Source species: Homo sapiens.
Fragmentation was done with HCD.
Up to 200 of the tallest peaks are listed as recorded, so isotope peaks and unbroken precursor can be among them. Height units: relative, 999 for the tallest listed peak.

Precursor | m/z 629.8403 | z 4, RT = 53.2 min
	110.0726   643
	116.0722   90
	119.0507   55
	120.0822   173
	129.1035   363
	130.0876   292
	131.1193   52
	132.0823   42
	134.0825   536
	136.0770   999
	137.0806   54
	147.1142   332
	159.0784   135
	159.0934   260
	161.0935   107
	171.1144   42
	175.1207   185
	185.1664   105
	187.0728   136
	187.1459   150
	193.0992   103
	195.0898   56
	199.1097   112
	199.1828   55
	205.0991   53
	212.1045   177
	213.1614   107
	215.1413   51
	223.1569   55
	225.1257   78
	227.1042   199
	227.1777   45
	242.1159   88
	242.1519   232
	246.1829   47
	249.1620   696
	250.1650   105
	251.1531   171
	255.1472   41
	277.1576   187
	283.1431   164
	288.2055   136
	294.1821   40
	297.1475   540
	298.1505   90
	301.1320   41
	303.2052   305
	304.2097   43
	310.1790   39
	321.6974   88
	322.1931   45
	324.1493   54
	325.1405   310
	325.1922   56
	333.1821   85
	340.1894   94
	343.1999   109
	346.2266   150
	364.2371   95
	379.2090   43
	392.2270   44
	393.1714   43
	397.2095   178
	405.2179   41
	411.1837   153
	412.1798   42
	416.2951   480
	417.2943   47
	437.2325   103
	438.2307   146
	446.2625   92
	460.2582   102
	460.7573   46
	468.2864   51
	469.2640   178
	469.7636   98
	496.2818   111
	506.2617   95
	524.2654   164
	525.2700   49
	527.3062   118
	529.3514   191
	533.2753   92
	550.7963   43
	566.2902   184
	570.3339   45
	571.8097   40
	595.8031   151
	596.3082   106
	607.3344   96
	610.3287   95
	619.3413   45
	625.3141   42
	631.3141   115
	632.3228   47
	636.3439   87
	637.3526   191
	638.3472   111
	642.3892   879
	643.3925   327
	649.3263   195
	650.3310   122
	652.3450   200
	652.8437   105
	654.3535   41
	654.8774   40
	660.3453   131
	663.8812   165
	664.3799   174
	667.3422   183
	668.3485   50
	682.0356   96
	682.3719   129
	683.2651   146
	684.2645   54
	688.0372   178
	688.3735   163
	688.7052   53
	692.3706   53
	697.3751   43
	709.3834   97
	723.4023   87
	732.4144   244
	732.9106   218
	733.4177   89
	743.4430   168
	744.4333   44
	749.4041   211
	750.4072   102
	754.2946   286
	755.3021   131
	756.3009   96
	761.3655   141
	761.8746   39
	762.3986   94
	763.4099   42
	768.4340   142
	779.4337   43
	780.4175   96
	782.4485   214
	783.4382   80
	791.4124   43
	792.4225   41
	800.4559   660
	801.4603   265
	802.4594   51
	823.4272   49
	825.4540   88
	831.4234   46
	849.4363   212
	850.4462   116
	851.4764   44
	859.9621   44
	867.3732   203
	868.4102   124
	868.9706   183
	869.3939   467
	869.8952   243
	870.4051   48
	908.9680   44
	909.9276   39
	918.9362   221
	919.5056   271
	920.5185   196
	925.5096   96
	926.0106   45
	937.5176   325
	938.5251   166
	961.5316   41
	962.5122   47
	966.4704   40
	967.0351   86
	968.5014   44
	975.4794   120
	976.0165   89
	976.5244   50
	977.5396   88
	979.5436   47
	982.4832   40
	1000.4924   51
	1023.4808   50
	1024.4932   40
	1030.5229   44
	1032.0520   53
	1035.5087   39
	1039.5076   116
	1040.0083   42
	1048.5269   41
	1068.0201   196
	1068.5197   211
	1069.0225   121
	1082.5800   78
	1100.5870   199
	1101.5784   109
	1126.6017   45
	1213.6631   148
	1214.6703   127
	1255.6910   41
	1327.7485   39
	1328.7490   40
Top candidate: NPEPRVRFGHILYHGLLN[Deamidated]QVR - 50%; or NPEPRVRFGHILYHGLLNQ[Deamidated]VR - 40%
Localization is not certain.
Peaks accounted for, taking the likeliest candidate: Imm-H = 110.0726, Imm-F = 120.0822, Imm-Y = 136.0770, Imm-Y M+1 = 137.0806, y1 = 175.1207, b2 = 212.1045, internal-HIL = 364.2371, y7-NH3++ = 392.2270, y8++ = 469.2640, y8++ M+1 = 469.7636, y9++ = 550.7963, b10++ = 595.8031, b10++ M+1 = 596.3082, y10++ = 607.3344, b11++ = 652.3450, b11++ M+1 = 652.8437, y11++ = 663.8812, y11++ M+1 = 664.3799, y12++ = 732.4144, y12++ M+1 = 732.9106, y12++ M+2 = 733.4177, y6 = 743.4430, y7-NH3 = 783.4382, y7 = 800.4559, y7 M+1 = 801.4603, y7 M+2 = 802.4594, y8 = 937.5176, y8 M+1 = 938.5251, y9 = 1100.5870, y10 = 1213.6631, y10 M+1 = 1214.6703